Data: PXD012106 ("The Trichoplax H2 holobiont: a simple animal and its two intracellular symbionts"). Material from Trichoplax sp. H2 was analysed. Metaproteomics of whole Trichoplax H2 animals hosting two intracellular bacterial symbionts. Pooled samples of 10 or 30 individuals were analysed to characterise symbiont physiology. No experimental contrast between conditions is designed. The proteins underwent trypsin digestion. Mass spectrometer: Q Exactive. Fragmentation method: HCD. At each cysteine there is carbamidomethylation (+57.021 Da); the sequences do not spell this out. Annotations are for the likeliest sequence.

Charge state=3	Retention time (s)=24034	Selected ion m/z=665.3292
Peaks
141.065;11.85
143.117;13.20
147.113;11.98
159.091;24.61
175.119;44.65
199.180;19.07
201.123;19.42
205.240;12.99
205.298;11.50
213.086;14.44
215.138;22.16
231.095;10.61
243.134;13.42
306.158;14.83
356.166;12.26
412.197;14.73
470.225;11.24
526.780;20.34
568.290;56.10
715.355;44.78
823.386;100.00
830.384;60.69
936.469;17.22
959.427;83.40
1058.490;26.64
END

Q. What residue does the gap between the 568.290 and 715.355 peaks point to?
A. Gap of 147.065 observed, consistent with residue mass 147.068 for phenylalanine (F).

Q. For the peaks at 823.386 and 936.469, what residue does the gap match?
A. A difference of 113.083 is observed; it matches leucine or isoleucine (L/I), residue mass 113.084.

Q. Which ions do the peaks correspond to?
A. 175.119 y1, 306.158 y2, 568.290 y4, 715.355 y5, 830.384 y6, 959.427 y7, 1058.490 y8, 823.386 b7, 412.197 b7++, 936.469 b8, 201.123 LS internal, 215.138 EL-CO internal, 243.134 EL internal

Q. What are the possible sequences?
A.
- LHDLSQELVEDFVYMR, probability 99%

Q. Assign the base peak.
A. Peak at m/z 823.386, assigned b7: the first 7 residues (LHDLSQE), charge 1+.

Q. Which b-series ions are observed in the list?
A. b7 and b8.